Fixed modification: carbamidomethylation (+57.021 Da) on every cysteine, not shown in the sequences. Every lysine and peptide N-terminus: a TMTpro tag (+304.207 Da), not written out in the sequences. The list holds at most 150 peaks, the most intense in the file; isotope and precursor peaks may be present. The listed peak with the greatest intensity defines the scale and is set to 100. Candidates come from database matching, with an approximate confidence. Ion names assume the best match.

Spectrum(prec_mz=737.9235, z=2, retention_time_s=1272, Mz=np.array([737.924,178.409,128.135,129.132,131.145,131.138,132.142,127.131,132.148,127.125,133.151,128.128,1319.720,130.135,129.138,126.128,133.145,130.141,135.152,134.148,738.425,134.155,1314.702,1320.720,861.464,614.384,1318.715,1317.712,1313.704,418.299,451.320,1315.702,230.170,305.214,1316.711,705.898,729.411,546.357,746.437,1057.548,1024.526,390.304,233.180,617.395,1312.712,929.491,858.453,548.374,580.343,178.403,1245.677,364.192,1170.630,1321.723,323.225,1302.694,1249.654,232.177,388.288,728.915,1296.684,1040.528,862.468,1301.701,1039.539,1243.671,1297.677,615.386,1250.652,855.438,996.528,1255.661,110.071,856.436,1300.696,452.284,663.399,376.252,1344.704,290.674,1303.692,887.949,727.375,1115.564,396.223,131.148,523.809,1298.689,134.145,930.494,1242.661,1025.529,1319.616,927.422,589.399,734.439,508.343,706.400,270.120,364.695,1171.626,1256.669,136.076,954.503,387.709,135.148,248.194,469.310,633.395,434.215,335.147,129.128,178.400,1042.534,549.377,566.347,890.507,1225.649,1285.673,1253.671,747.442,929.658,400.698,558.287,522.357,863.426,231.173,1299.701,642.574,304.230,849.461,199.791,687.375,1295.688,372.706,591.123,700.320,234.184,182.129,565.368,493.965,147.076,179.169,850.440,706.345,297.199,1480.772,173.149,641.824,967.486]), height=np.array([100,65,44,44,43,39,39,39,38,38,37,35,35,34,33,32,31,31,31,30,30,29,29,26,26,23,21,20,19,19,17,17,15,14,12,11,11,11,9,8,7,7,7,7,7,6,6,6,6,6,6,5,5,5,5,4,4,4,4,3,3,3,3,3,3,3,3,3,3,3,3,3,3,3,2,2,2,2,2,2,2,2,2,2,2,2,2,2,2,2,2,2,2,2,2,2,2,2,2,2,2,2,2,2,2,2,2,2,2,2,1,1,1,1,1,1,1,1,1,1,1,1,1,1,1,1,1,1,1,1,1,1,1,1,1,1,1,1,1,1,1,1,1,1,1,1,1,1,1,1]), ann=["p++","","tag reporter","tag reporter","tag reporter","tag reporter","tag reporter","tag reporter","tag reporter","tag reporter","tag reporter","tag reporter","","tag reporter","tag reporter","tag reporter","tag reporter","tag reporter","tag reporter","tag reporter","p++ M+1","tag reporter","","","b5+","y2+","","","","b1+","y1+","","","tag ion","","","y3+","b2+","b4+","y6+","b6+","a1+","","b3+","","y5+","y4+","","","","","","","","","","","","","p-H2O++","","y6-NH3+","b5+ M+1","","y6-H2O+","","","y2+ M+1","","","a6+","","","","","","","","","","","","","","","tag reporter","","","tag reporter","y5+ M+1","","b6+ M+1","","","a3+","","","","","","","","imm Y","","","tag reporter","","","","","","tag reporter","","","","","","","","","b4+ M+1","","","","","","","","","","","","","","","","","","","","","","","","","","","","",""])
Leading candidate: LQAEDYK, 0.99
Chemical formula: C54[13C]14H109N11[15N]4O20
Theoretical neutral mass: 1473.8324 Da
Precursor error: +0.0 ppm
Share of listed intensity explained: 68%
Backbone bonds with an ion: 6 of 6
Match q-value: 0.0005
Protein's organism: Homo sapiens
Order taken from the database: none

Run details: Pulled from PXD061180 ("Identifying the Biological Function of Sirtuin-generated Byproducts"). The sample was prepared from Homo sapiens. The sample: strain: HCT116; material: cell lysate; extract: soluble fraction after 48-58 °C heat gradient; multiplexed treatments: water control, O-acetyl-ADP-ribose, ADP-ribose, nicotinamide, NAD, AMP (1 mM each). Digestion: trypsin. The instrument in this experiment was Orbitrap Fusion Lumos; ions were fragmented by HCD.